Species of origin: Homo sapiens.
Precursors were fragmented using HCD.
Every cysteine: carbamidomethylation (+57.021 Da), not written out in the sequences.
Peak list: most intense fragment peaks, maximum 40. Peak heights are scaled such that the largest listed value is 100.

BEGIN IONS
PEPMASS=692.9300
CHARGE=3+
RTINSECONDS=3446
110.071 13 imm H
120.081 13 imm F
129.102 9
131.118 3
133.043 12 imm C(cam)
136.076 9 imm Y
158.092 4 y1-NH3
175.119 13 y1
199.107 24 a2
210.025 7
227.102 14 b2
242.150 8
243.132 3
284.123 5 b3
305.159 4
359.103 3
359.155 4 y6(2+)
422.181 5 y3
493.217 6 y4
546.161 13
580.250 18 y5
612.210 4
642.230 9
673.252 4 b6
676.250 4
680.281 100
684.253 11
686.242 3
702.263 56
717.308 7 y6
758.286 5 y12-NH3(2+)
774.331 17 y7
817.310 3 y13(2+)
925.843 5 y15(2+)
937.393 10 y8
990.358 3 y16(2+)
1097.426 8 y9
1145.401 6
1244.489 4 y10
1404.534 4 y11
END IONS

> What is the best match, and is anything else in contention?
1. PEGCTQCFCYGHSASCR (99%)